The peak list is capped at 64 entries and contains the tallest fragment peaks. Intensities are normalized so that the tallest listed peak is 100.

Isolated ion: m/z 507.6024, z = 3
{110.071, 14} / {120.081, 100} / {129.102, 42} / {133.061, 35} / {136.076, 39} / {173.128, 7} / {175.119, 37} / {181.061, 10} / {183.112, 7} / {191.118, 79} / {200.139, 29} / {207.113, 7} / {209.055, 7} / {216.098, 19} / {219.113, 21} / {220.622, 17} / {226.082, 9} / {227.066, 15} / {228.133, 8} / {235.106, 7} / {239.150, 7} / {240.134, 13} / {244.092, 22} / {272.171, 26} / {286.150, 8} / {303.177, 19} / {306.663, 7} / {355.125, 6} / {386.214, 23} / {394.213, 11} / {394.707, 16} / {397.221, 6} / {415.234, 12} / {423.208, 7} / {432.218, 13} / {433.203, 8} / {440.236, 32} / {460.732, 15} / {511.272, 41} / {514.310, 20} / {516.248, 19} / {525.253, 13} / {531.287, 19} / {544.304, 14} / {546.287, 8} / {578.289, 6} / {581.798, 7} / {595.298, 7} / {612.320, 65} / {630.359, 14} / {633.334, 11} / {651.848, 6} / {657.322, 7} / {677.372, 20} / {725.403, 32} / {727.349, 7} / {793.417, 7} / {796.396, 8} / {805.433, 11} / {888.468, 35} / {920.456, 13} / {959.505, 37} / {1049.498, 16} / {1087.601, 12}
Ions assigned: y1 +R (175.119), y2 +Q (303.177), y3 +H (440.236), y3 2+ (220.622), y4 +A (511.272), y5 +T (612.320), y5 2+ (306.663), y6 +L (725.403), y7 +Y (888.468), y8 +A (959.505), y9 +K (1087.601), y9 2+ (544.304), y11 2+ +SQ (651.848), b2 +AF (219.113), b6 (633.334), b7 +Y (796.396), y2-NH3 (286.150), y3-NH3 (423.208), y5-NH3 (595.298), a2 (191.118), int. KA (200.139), int. FS-CO (207.113), int. SQ (216.098), int. FS (235.106), Imm-H (110.071), Imm-F (120.081), Imm-Y (136.076)
Ranked matches:
1. AFSQKAYLTAHQR [0.99]
Mods: none; Formula: C68H105N21O19; Calculated monoisotopic mass: 1519.7896 Da; Precursor mass error: -2.8 ppm; Measured neutral mass: 1519.785 Da; Order not shown by the fragments: A1-F2, S3-Q4
Probable co-eluting peptide: AFEKNHYVVGAER (3+), giving y4 (432.218), y5 (531.287), y6 (630.359), b6 (727.349), y7 (793.417)

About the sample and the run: Conditions of this sample: run type: standard. Peptide fragmentation: HCD. Material: synthetic peptides.